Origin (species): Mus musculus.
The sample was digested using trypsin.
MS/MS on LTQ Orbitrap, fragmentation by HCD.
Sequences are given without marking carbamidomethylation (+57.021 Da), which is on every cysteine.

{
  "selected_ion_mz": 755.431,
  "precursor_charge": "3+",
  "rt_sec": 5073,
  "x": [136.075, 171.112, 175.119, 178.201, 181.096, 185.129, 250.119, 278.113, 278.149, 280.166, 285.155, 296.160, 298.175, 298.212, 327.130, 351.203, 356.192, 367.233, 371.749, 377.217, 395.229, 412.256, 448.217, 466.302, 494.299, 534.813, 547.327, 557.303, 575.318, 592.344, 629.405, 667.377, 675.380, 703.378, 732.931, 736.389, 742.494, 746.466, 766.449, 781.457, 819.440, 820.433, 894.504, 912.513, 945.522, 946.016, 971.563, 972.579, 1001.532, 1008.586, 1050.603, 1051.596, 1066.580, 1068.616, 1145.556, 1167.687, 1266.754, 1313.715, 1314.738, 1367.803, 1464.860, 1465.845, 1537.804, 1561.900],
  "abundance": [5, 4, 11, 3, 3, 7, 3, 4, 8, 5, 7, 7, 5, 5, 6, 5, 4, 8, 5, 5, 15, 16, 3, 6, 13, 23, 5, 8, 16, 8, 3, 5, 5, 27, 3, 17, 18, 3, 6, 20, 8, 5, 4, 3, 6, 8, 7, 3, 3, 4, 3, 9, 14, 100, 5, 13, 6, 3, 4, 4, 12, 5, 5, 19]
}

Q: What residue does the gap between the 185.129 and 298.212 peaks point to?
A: The gap is 113.083, which matches leucine or isoleucine (L/I), residue mass 113.084.

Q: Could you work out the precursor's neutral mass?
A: Evaluating 3 × (m/z − 1.00728) gives 2263.271 Da.

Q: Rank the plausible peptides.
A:
1. [+28.0313]-VGINYQPPTVVPGGDLAK[+28.0313]VQR: 0.90

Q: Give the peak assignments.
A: y10 1068.616, b6 703.378, y10++ 534.813, y15++ 781.457, y15 1561.900, y6 742.494, b4 412.256, b5 575.318, b4-NH3 395.229, y11 1167.687, int. PPTVV 494.299, y14 1464.860, y1 175.119, y10-NH3 1051.596, int. PPT-H2O 278.149, b5-H2O 557.303, y9 971.563, b2 185.129, int. GIN 285.155, int. PPT 296.160, int. PGGD 327.130, y12 1266.754, a5 547.327, Y immonium 136.075, b3 298.212, int. PTV 298.175, a6 675.380, y6++ 371.749, int. PTV-H2O 280.166, y13 1367.803, int. NY 278.113, int. GI 171.112, int. NY-CO 250.119, y10-H2O 1050.603, int. GINY 448.217, y14++ 732.931, y5 629.405

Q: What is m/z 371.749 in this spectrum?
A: m/z 371.749 is due to y6++, that is, the last 6 residues (LAKVQR), charge 2+.

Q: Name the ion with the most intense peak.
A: The identity of the m/z 1068.616 peak is y10: the last 10 residues (PGGDLAKVQR), charge 1+.